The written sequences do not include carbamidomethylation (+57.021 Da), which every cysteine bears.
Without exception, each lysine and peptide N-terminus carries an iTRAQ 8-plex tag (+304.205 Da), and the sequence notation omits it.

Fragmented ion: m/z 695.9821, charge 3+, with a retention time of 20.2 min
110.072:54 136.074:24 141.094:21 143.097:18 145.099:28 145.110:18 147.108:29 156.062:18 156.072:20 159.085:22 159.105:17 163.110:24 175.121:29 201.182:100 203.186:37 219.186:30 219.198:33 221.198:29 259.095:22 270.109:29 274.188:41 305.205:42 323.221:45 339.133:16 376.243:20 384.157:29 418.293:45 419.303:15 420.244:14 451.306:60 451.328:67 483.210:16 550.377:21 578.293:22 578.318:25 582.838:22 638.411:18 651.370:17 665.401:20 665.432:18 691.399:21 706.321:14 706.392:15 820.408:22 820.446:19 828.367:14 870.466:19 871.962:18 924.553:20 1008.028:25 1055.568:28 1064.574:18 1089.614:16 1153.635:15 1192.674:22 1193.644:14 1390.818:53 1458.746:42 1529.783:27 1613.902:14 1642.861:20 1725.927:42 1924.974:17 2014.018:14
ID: TGDLEMDENADAMDVR
P(correct): 90%
Cleavages seen: 6 of 15 | Neutral mass: 2084.924 Da | Residues the ladder does not order: T1-D3, M6-A10, D11-D14
Ion assignments:
175.121	y1
274.188	y2
706.321	y6
578.318	b3
691.399	b4
820.446	b5

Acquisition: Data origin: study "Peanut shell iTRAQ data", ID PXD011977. Species: Arachis hypogaea. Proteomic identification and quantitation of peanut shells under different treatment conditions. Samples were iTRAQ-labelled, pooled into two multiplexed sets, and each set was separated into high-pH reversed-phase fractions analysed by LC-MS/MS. Recorded for this sample: run type: fraction series; material: shell; extract: high-pH reversed-phase peptide fraction; itraq channels: mixed treatment conditions. The protein sample was treated with trypsin for digestion. Acquisition instrument: TripleTOF 5600.